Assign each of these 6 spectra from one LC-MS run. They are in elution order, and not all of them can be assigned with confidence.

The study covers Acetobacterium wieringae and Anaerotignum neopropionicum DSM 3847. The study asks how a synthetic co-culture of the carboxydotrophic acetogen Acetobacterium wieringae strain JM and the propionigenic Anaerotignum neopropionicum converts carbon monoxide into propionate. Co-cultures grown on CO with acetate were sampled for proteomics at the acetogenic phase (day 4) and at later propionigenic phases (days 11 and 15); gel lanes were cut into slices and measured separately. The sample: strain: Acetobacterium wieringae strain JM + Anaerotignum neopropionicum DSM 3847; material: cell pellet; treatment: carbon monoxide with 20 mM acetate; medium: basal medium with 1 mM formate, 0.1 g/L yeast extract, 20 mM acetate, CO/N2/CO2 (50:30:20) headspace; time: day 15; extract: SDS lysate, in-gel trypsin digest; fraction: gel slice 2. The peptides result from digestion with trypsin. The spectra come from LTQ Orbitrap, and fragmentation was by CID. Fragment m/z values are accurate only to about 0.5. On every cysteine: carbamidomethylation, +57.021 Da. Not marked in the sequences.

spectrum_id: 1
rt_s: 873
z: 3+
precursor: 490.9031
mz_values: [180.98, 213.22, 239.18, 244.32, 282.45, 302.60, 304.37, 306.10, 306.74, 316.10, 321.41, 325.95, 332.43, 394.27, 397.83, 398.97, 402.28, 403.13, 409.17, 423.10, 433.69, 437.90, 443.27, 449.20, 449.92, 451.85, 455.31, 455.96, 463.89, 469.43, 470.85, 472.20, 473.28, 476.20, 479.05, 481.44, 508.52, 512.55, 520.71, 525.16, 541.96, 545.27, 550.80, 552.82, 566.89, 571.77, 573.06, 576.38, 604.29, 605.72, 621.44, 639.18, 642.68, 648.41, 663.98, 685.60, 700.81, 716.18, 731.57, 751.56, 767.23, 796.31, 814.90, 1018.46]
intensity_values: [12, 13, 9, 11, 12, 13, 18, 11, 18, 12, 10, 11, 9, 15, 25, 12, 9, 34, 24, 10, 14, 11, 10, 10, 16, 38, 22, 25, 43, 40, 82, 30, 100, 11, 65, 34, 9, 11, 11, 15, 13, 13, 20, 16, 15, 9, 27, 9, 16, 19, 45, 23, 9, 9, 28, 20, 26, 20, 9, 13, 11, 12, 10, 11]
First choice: unassigned

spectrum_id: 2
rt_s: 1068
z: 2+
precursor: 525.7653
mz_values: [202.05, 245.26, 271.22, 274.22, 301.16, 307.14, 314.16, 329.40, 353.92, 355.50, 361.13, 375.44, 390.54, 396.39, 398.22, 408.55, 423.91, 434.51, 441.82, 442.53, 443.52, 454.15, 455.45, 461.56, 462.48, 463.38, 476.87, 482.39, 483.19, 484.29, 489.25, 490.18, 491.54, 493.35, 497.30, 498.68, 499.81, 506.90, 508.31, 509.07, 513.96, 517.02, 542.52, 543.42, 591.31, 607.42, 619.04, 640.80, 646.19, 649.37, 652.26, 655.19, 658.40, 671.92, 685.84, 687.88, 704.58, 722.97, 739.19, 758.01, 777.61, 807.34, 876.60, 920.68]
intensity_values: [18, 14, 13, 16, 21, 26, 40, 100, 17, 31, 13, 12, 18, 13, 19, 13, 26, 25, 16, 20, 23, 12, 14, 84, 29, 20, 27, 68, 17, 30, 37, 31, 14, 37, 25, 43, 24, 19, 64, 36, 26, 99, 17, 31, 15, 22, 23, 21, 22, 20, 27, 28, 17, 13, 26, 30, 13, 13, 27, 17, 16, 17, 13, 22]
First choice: EYNTTIPGR
P(correct): 0.65
Other candidates: something unlisted 0.35
Ion assignments:
  329.40 y3
  442.53 y4
  543.42 y5
  461.56 y8++
  508.31 b4
  876.60 b8
  591.31 b5-H2O
  517.02 parent-H2O++

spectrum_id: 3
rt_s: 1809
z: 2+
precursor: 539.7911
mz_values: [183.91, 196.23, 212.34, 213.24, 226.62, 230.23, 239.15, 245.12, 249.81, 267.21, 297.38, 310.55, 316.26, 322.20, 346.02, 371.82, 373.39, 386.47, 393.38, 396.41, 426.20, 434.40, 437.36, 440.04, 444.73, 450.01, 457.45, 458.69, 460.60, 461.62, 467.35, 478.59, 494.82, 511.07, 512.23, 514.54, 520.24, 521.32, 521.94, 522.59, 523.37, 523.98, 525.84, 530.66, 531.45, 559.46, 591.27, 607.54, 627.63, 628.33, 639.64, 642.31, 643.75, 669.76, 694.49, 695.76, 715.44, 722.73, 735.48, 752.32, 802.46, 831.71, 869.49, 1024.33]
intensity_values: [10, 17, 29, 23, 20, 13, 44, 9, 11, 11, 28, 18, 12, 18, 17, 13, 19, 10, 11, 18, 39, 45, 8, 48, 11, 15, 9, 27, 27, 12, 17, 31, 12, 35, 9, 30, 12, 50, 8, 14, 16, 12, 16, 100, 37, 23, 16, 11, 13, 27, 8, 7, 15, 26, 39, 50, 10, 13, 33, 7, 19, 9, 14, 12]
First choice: MLAGFVSTPR
P(correct): 0.40
Other candidates: something unlisted 0.60
Ion assignments:
  460.60 y4
  559.46 y5
  245.12 b2
  316.26 b3
  520.24 b5
  373.39 y3 or b4
  530.66 parent-H2O++

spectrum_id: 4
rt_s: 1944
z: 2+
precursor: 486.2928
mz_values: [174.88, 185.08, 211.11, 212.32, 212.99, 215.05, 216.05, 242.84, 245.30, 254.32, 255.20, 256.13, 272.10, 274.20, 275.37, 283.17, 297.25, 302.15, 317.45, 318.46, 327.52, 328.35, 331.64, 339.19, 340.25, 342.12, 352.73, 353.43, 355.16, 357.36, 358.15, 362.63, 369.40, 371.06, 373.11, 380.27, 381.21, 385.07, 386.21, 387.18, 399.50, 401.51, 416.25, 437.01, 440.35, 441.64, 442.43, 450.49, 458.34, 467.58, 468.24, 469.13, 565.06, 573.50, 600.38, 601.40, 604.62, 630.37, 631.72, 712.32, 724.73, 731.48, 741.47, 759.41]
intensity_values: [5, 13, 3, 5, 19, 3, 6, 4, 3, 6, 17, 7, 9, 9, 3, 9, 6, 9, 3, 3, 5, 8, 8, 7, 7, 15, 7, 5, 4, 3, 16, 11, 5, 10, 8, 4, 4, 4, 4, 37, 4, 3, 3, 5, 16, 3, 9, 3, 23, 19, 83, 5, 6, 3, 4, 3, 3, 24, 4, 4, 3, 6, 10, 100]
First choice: VLEGLEALK
P(correct): 0.85
Other candidates: something unlisted 0.15
Molecular formula: C44H78N10O14; Order taken from the database: V1-L2, L5-A7, L8-K9
Ion assignments:
  573.50 y5
  630.37 y6
  759.41 y7
  212.99 b2
  342.12 b3
  712.32 b7
  741.47 y7-H2O
  381.21 b4-H2O
  185.08 a2

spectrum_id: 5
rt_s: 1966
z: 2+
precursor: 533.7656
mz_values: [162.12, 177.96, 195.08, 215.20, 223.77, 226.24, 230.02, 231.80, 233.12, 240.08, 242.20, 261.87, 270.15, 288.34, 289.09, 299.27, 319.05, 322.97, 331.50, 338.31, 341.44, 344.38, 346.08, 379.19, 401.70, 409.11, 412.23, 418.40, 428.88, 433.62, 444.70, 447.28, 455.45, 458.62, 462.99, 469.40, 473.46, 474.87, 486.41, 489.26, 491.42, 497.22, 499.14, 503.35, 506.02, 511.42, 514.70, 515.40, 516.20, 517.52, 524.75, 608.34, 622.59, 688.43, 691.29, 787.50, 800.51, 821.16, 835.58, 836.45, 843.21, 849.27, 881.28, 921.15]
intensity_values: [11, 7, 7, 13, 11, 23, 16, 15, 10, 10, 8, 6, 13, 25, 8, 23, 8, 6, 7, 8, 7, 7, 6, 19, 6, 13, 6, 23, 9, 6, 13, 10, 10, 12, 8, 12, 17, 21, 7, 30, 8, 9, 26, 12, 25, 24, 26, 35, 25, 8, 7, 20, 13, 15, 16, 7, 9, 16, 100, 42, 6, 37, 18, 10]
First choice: ACFEDLIAK
P(correct): 0.45
Other candidates: something unlisted 0.55
Ion assignments:
  331.50 y3
  688.43 y6
  835.58 y7
  418.40 y7++
  379.19 b3
  849.27 b7
  489.26 y8-H2O++
  524.75 parent-H2O++
  836.45 y7 M+1

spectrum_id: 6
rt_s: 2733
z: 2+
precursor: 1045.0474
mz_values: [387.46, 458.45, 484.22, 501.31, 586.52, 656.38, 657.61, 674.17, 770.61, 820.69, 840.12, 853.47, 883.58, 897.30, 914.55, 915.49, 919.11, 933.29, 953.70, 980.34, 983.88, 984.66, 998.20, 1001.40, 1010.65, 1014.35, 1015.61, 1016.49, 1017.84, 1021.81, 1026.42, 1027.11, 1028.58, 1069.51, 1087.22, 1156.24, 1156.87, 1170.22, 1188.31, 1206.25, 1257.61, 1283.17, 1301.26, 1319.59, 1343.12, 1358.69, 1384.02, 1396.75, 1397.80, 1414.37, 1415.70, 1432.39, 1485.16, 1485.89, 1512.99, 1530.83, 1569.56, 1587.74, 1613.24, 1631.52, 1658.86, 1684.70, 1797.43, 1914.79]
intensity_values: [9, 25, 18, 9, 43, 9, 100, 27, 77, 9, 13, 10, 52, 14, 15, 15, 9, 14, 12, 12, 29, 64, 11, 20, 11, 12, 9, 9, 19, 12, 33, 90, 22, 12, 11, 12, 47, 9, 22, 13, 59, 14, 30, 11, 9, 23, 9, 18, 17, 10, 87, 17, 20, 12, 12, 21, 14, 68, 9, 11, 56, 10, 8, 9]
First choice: none found